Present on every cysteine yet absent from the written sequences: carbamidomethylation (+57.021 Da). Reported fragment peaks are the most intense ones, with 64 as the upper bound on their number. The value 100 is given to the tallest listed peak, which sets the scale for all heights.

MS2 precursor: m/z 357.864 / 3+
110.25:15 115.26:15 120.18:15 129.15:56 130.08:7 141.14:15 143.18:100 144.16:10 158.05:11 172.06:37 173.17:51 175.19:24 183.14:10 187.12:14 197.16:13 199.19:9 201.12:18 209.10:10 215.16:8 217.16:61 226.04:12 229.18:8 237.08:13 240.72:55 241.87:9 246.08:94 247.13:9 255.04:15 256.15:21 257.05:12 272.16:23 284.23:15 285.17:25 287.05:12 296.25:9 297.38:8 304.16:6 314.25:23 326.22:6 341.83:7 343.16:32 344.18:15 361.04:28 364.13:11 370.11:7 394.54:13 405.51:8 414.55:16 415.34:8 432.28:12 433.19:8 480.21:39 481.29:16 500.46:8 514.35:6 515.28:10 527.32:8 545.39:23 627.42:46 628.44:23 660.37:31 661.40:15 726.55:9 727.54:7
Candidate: MITVFHAPR
Confidence: 99%
Could also be: none found
Modified residues: none | Intensity explained: 33% | Bond coverage: 6 of 8 | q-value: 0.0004 | Observed mass: 1070.570 Da
Fragment assignments:
110.25 15 unassigned
115.26 15 unassigned
120.18 15 F immonium
129.15 56 unassigned
130.08 7 unassigned
141.14 15 unassigned
143.18 100 unassigned
144.16 10 unassigned
158.05 11 y1-NH3+
172.06 37 y3++
173.17 51 unassigned
175.19 24 y1+
183.14 10 unassigned
187.12 14 unassigned
197.16 13 unassigned
199.19 9 unassigned
201.12 18 unassigned
209.10 10 unassigned
215.16 8 unassigned
217.16 61 a2+
226.04 12 unassigned
229.18 8 unassigned
237.08 13 unassigned
240.72 55 y4++
241.87 9 unassigned
246.08 94 unassigned
247.13 9 unassigned
255.04 15 unassigned
256.15 21 unassigned
257.05 12 unassigned
272.16 23 y2+
284.23 15 unassigned
285.17 25 unassigned
287.05 12 unassigned
296.25 9 unassigned
297.38 8 unassigned
304.16 6 unassigned
314.25 23 y5++ or y8+++
326.22 6 y3-NH3+
341.83 7 unassigned
343.16 32 y3+
344.18 15 unassigned
361.04 28 unassigned
364.13 11 unassigned
370.11 7 unassigned
394.54 13 unassigned
405.51 8 unassigned
414.55 16 y7++
415.34 8 unassigned
432.28 12 unassigned
433.19 8 unassigned
480.21 39 y4+
481.29 16 y4+ M+1
500.46 8 unassigned
514.35 6 unassigned
515.28 10 unassigned
527.32 8 unassigned
545.39 23 unassigned
627.42 46 y5+
628.44 23 y5+ M+1
660.37 31 unassigned
661.40 15 unassigned
726.55 9 unassigned
727.54 7 unassigned

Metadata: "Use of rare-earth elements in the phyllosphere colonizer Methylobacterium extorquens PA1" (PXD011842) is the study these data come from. Taxon: Methylorubrum extorquens PA1. The sample: strain: PA1; material: bacterial cells. The digesting enzyme was trypsin. Instrument: Orbitrap Fusion, HCD. The fragment scans are low resolution (about ±0.5 m/z).